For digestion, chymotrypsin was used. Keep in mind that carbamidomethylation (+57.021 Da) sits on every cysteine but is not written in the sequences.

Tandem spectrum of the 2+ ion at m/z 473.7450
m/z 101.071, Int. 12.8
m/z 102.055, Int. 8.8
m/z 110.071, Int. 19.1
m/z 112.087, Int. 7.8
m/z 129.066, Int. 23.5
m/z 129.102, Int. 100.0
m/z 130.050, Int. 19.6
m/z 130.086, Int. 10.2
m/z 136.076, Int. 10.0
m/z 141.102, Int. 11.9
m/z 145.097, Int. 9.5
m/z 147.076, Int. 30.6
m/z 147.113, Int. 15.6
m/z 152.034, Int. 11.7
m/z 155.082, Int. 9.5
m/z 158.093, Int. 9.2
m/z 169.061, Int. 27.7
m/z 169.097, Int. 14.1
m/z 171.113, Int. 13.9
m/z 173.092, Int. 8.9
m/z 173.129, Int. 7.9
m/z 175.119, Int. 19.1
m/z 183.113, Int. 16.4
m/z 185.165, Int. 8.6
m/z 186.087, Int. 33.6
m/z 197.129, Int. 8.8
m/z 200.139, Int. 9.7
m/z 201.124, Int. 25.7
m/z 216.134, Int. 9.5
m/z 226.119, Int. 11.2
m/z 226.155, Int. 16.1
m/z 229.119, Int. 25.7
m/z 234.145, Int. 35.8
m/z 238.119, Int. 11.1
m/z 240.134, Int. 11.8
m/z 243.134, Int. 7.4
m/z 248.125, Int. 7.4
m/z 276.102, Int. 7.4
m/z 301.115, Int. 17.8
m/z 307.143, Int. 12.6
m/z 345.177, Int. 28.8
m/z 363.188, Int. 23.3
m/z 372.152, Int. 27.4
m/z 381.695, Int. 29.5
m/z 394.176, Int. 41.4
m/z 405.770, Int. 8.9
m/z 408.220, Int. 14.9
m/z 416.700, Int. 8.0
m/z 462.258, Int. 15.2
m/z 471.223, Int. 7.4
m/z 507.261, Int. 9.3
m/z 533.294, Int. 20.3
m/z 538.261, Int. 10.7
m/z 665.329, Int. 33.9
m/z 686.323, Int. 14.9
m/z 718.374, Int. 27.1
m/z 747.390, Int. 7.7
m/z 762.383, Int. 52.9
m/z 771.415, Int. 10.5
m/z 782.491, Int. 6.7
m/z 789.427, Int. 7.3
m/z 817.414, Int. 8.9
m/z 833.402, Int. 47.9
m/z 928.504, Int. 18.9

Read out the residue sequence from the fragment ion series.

The precursor is at m/z 473.7450, its charge is 2+, and its neutral mass is 945.475 Da.

Start at 19.018 (water plus a proton) and follow the y series from the C-terminus:
y1 147.113: +128.095 = K
y2 234.145: +87.032 = S
y3 363.188: +129.043 = E
y4 462.258: +99.070 = V
y5 533.294: +71.036 = A
y7 718.374: +185.080 = a gap that may be A + N, or G + Q (this step gives no order)
y8 833.402: +115.028 = D
MH+ - last y ion: 113.08 = L/I

From these steps alone: LD<gap 185.080>AVESK. Leu and Ile weigh the same, so both are written L.

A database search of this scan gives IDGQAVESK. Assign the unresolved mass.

185.080: GQ, 185.080 by calculation
Calculated mass 945.477 Da; observed 945.475 Da.

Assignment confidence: 99%
Fragment annotation: 147.113 [y1]; 234.145 [y2]; 363.188 [y3]; 462.258 [y4]; 533.294 [y5]; 718.374 [y7]; 833.402 [y8]; 229.119 [b2]; 129.102 [y1-H2O]; 130.086 [y1-NH3]; 216.134 [y2-H2O]; 345.177 [y3-H2O]; 201.124 [a2]; 301.115 [int DGQ]; 372.152 [int DGQA]; 101.071 [imm. Q]; 102.055 [imm. E]